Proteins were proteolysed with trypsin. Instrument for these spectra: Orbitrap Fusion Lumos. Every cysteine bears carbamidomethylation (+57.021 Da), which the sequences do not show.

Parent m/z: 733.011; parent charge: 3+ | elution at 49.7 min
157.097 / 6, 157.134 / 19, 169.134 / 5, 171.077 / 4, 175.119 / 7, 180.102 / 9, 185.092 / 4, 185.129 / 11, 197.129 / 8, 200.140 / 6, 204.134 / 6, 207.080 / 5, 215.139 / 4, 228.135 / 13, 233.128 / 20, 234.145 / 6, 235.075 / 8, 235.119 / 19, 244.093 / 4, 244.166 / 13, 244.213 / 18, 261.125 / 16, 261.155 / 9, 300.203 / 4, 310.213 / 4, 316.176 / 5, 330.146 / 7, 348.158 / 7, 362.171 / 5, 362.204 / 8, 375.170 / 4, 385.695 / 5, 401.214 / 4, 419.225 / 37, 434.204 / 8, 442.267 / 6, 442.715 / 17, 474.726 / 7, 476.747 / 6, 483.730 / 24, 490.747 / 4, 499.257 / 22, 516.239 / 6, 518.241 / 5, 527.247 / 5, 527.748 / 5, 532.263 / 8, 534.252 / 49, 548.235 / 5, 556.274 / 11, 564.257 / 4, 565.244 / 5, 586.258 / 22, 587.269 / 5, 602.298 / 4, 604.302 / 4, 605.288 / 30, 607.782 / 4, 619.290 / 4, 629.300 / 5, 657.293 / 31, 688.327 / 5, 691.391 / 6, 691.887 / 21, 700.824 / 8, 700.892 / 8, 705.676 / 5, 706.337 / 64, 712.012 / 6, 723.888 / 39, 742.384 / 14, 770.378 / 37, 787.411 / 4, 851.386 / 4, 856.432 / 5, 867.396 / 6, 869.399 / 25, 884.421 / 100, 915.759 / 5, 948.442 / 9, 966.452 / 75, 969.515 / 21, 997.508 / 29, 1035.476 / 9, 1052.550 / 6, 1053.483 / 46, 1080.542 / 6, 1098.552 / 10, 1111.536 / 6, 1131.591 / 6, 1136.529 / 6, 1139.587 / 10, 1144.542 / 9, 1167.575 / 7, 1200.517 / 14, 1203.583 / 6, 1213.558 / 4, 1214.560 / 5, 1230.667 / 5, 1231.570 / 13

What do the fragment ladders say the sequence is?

The precursor at m/z 733.011, charge 3+, has a neutral mass of 2196.011 Da.

The y ladder begins at 19.018 (water plus a proton) and is read from the C-terminus:
y2 204.134: +185.116 = maybe G + K; order not shown
y3 261.155: +57.021 = G
y4 362.204: +101.049 = T
y5 419.225: +57.021 = G
y6 534.252: +115.027 = perhaps D
y7 605.288: +71.036 = A
y8 706.337: +101.049 = T
y9 869.399: +163.062 = Y
y10 966.452: +97.053 = P
y11 1053.483: +87.031 = S
y12 1200.517: +147.034 = M(+15.99)
End of the y ladder to MH+: 996.50 = an unassigned stretch

b ions: N-terminus first, starting mass one proton (1.007):
b? 586.258: +585.251 = an unassigned stretch
b? 657.293: +71.035 = A
b? 770.378: +113.085 = L/I
b? 884.421: +114.043 = N
b? 997.508: +113.087 = L/I
b? 1144.542: +147.034 = M(+15.99)
b? 1231.570: +87.028 = S

Together the steps give [585.251 Da]ALNLM(ox)SPYTA[115.027 Da]GTG[185.116 Da], with each open stretch written as its mass. L is written for L/I.

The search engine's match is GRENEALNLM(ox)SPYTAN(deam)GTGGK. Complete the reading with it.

GRENE weighs 585.251, for the gap of 585.251.
N(deam) weighs 115.027, for the gap of 115.027.
GK weighs 185.116, for the gap of 185.116.
Total: 2196.012 Da calculated, 2196.011 Da from the precursor.

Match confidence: 0.99
Matched peaks:
  884.421 b8
  966.452 y10
  706.337 y8
  534.252 y6
  1053.483 y11
  770.378 b7
  419.225 y5
  657.293 b6
  605.288 y7
  997.508 b9
  869.399 y9
  483.730 y10^2
  586.258 b5
  499.257 b9^2
  969.515 a9
  157.134 int(AL-CO)
  442.715 b8^2
  261.125 int(LM(ox))
  1200.517 y12
  742.384 a7
  228.135 int(LN)
  1231.570 b11
  185.129 int(AL)
  261.155 y3
  948.442 y10-H2O
  1144.542 b10
  1035.476 y11-H2O
  434.204 b8-NH3^2
  235.075 int(M(ox)S)
  362.204 y4
  474.726 y10-H2O^2
  330.146 int(LM(ox)S-H2O)
  348.158 int(LM(ox)S)
  1167.575 b11-CH4SO
  867.396 b8-NH3
  1136.529 y12-CH4SO
  204.134 y2
  1080.542 b10-CH4SO
  200.140 int(LN-CO)
  1203.583 a11
  157.097 int(SP-CO)
  516.239 y6-H2O
  856.432 a8
  207.080 int(M(ox)S-CO)
  385.695 b7^2
  518.241 y11-H2O^2
  1214.560 b11-H2O isotope
  527.748 y11^2 isotope
  527.247 y11^2
  548.235 int(PYTAN(deam))
  362.171 int(PYT)
  629.300 a6
  688.327 y8-H2O
  851.386 y9-H2O
  244.093 int(EN)
  490.747 b9-NH3^2
  185.092 int(SP)
  1213.558 b11-H2O
  607.782 b11-NH3^2
  564.257 b10-NH3^2
  375.170 int(NLM(ox))
  401.214 y5-H2O